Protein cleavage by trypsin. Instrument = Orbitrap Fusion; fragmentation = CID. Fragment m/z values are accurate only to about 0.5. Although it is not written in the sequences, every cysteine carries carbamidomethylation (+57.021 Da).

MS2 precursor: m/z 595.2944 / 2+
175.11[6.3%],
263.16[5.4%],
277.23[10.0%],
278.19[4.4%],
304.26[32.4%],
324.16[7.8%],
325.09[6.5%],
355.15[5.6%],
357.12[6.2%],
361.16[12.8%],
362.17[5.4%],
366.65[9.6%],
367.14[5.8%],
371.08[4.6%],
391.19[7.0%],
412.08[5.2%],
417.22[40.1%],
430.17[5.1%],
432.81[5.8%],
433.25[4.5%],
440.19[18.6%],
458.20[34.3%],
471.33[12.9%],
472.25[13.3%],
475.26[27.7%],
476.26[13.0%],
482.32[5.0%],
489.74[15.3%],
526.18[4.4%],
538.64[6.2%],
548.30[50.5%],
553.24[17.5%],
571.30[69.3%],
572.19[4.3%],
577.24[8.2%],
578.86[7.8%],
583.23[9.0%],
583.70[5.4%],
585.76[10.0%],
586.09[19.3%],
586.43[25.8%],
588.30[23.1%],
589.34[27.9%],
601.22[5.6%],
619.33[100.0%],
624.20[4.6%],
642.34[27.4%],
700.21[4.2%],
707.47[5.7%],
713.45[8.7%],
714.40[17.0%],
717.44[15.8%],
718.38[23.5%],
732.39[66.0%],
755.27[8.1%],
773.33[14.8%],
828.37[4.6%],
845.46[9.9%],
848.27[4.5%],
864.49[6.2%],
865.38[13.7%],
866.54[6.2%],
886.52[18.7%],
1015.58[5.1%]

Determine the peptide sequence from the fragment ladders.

Precursor record: m/z 595.2944 | charge 2+ | neutral mass 1188.574 Da.

Starting from water plus a proton (19.018), the y series reads from the C-terminus:
y1 175.11: +156.09 = R
y2 304.26: +129.15 = E
y3 417.22: +112.96 = L/I
y4 548.30: +131.08 = M
y5 619.33: +71.03 = A
y6 732.39: +113.06 = L/I
y7 845.46: +113.07 = L/I
From the final y ion to the whole peptide (MH+): 344.12 = a stretch that the mass alone does not identify

b series, N-terminal residue first, counted from a proton (1.007):
b? 458.20: +457.19 = a stretch that the mass alone does not identify
b? 571.30: +113.10 = L/I
b? 642.34: +71.04 = A
b? 773.33: +130.99 = M
b? 886.52: +113.19 = L/I
b? 1015.58: +129.06 = E
Gap between the last b ion and the whole peptide (MH+, less water): 155.99 = R

So far the sequence reads <gap 344.12>LLAMLER, with masses in place of the unread parts. I and L are not distinguished.

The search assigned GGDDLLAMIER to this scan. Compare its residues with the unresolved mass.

344.12: GGDD, 344.097 by calculation
Whole peptide: calculated 1188.581 Da, measured 1188.574.

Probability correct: 0.99
Interpreted peaks: y1 +R 175.11, y2 +E 304.26, y3 +I 417.22, y4 +M 548.30, y5 +A 619.33, y6 +L 732.39, y6++ 366.65, y7 +L 845.46, b5 458.20, b6 +L 571.30, b7 +A 642.34, b8 +M 773.33, b9 +I 886.52, b10 +E 1015.58, y6-H2O 714.40, b5-H2O 440.19, b6-H2O 553.24, b8-H2O 755.27, a5 430.17, prec-H2O++ 586.43, b6 isotope 572.19